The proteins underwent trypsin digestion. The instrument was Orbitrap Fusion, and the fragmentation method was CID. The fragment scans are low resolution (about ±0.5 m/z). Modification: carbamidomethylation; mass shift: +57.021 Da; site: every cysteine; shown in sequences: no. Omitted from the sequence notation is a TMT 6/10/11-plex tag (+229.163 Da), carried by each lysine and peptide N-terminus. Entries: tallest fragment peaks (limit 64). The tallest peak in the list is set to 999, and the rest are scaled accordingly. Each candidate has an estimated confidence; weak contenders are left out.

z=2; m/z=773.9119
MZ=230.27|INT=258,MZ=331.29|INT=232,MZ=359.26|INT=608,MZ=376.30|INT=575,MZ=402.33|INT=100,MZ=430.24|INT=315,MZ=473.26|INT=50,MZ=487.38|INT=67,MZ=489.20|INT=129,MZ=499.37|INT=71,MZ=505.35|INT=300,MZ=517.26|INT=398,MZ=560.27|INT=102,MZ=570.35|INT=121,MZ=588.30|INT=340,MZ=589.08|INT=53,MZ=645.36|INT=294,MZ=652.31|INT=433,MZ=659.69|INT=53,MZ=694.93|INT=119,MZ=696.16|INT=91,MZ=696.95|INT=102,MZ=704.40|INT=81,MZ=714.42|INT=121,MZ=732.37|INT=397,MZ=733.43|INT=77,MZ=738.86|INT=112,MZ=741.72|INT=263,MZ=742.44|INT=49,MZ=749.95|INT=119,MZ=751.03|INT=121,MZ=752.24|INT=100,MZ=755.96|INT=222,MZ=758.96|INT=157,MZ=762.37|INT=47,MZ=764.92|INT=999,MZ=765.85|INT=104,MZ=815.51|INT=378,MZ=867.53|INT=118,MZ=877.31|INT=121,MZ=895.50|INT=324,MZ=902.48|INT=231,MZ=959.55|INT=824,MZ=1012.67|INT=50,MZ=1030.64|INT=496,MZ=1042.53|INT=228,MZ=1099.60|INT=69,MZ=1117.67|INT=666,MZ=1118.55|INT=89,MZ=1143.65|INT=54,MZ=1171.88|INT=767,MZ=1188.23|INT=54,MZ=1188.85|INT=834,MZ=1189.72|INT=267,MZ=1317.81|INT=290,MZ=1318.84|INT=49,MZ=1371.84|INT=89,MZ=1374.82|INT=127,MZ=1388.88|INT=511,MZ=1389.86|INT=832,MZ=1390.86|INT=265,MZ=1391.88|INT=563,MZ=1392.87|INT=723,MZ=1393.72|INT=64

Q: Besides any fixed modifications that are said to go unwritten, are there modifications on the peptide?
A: No modification to report.

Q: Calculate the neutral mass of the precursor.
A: 1545.809 Da, the result of (m/z minus 1.00728) times 2.

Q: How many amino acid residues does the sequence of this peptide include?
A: Peptide length = 10 residues.

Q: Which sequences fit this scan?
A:
- EASAGSYFEK, probability 99%

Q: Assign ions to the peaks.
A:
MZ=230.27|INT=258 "unassigned",MZ=331.29|INT=232 "a1",MZ=359.26|INT=608 "b1",MZ=376.30|INT=575 "y1",MZ=402.33|INT=100 "a2",MZ=430.24|INT=315 "b2",MZ=473.26|INT=50 "unassigned",MZ=487.38|INT=67 "y2-H2O",MZ=489.20|INT=129 "a3",MZ=499.37|INT=71 "b3-H2O",MZ=505.35|INT=300 "y2",MZ=517.26|INT=398 "b3",MZ=560.27|INT=102 "a4",MZ=570.35|INT=121 "b4-H2O",MZ=588.30|INT=340 "b4",MZ=589.08|INT=53 "unassigned",MZ=645.36|INT=294 "b5",MZ=652.31|INT=433 "y3",MZ=659.69|INT=53 "unassigned",MZ=694.93|INT=119 "unassigned",MZ=696.16|INT=91 "unassigned",MZ=696.95|INT=102 "unassigned",MZ=704.40|INT=81 "a6",MZ=714.42|INT=121 "b6-H2O",MZ=732.37|INT=397 "b6",MZ=733.43|INT=77 "b6 13C",MZ=738.86|INT=112 "unassigned",MZ=741.72|INT=263 "unassigned",MZ=742.44|INT=49 "unassigned",MZ=749.95|INT=119 "unassigned",MZ=751.03|INT=121 "unassigned",MZ=752.24|INT=100 "unassigned",MZ=755.96|INT=222 "unassigned",MZ=758.96|INT=157 "unassigned",MZ=762.37|INT=47 "unassigned",MZ=764.92|INT=999 "parent-H2O++",MZ=765.85|INT=104 "unassigned",MZ=815.51|INT=378 "y4",MZ=867.53|INT=118 "unassigned",MZ=877.31|INT=121 "unassigned",MZ=895.50|INT=324 "b7",MZ=902.48|INT=231 "y5",MZ=959.55|INT=824 "y6",MZ=1012.67|INT=50 "y7-H2O",MZ=1030.64|INT=496 "y7",MZ=1042.53|INT=228 "b8",MZ=1099.60|INT=69 "y8-H2O",MZ=1117.67|INT=666 "y8",MZ=1118.55|INT=89 "y8 13C",MZ=1143.65|INT=54 "a9",MZ=1171.88|INT=767 "unassigned",MZ=1188.23|INT=54 "unassigned",MZ=1188.85|INT=834 "unassigned",MZ=1189.72|INT=267 "unassigned",MZ=1317.81|INT=290 "unassigned",MZ=1318.84|INT=49 "unassigned",MZ=1371.84|INT=89 "unassigned",MZ=1374.82|INT=127 "unassigned",MZ=1388.88|INT=511 "unassigned",MZ=1389.86|INT=832 "unassigned",MZ=1390.86|INT=265 "unassigned",MZ=1391.88|INT=563 "unassigned",MZ=1392.87|INT=723 "unassigned",MZ=1393.72|INT=64 "unassigned"

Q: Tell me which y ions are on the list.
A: y1, y2, y3, y4, y5, y6, y7 and y8.

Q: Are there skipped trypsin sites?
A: Count: 0.

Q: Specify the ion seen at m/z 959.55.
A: The annotation at m/z 959.55 is y6, which stands for the last 6 residues (GSYFEK), charge 1+.

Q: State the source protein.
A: ATP-dependent RNA helicase (PAPYR_10712, A0ABQ8U5D4), residues 687 to 696.